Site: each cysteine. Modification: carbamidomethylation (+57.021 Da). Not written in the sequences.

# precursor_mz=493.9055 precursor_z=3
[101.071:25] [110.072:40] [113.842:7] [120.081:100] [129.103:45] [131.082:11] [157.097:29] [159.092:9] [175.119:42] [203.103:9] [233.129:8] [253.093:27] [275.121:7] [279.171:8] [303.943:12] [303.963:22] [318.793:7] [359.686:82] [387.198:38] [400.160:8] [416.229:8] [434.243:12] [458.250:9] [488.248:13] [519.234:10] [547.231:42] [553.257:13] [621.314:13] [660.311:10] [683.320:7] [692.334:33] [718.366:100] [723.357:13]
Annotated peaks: y1 +R 175.119, y3 +PD 387.198, y4 +T 488.248, y6 +GF 692.334, b2 +HD 253.093, b3 +F 400.160, b4 +F 547.231, b5 +L 660.311, a4 519.234, immonium Q 101.071, immonium H 110.072, immonium F 120.081
Sequences that fit:
#1 HDFFLQGFTPDR | secure
PTMs: none
Molecular formula: C69H94N18O19
Monoisotopic mass: 1478.6943 Da
Intensity explained: 47%
Bond coverage: 8 of 11
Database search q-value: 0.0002

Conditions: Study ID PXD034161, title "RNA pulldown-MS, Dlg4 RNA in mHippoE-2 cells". The biological material was derived from Mus musculus. Proteins were cut into peptides with trypsin. Recorded on Q Exactive HF.